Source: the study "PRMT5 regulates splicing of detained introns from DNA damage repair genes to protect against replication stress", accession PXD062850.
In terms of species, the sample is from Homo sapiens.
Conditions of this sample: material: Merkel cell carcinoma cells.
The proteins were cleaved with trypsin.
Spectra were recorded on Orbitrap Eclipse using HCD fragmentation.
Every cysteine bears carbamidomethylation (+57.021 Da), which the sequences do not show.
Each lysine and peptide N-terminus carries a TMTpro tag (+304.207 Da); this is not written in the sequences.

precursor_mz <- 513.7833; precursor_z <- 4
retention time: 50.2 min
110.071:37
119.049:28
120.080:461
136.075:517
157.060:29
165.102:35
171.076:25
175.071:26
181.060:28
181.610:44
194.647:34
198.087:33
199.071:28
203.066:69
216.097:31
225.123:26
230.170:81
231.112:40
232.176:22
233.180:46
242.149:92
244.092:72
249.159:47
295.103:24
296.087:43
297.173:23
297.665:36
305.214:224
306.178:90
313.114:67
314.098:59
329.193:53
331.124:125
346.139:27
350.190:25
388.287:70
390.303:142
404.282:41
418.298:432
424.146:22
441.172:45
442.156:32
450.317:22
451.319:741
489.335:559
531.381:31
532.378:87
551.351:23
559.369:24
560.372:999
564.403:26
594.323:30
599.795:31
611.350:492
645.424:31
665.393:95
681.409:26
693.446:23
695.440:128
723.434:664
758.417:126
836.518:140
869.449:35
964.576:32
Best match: IAAYLQSDQFCK 99%
Calculated monoisotopic mass: 2051.1007 Da | Precursor mass error: +1.7 ppm | Intensity explained: 83% | Bond coverage: 9 of 11 | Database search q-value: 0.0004 | Protein: Glutathione S-transferase Mu 3 (GSTM3, P21266) | Position in protein: 198-209 | Species: Homo sapiens | Observed mass: 2051.104 Da | Residues the ladder does not order: S7-Q9
Fragment assignments: {"120.080": "F immonium", "136.075": "Y immonium", "175.071": "internal-SD-CO", "198.087": "internal-QS-H2O", "203.066": "internal-SD", "216.097": "internal-QS", "242.149": "internal-LQ", "244.092": "internal-DQ", "297.665": "y2-NH3++", "305.214": "cleaved tag", "306.178": "y2++", "313.114": "internal-QSD-H2O", "331.124": "internal-QSD", "390.303": "a1+", "418.298": "b1+", "451.319": "y1+", "489.335": "b2+", "532.378": "a3+", "560.372": "b3+", "594.323": "y2-NH3+", "599.795": "y7-H2O++", "611.350": "y2+", "695.440": "a4+", "723.434": "b4+", "758.417": "y3+", "836.518": "b5+", "869.449": "y4-NH3+", "964.576": "b6+"}